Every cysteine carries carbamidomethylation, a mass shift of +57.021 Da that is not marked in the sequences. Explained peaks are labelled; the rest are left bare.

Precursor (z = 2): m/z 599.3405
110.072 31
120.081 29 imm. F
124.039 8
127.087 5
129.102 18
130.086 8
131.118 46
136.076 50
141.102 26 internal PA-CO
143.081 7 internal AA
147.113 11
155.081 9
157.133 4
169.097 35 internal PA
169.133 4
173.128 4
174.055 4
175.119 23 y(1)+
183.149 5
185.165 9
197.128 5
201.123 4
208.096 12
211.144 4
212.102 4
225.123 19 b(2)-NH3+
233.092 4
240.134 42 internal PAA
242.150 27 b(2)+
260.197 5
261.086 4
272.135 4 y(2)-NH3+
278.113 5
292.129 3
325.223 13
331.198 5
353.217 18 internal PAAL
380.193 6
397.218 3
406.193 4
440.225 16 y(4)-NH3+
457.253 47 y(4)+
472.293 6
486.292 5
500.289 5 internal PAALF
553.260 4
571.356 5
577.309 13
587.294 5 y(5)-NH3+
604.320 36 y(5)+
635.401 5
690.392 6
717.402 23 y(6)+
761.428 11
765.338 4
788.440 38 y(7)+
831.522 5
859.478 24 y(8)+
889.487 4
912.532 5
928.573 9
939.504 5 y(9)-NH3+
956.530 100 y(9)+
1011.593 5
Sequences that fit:
1. LQPAALFPANR [99%]
PTMs: none
Elemental formula: C55H88N16O14
Mass error: -0.1 ppm
Matched intensity: 58%
Residues the ladder does not order: L1-Q2, P8-N10

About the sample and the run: The study covers Spodoptera frugiperda and Trichoplusia ni. Conditions of this sample: strain: Sf21; material: cells; extract: tryptic peptides, high pH reversed-phase prefractionated; method: MaxQuant Andromeda peak list, HCD FTMS. The protein sample was treated with trypsin for digestion. Fragment m/z values are singly charged equivalents where a charge could be assigned, and as recorded otherwise.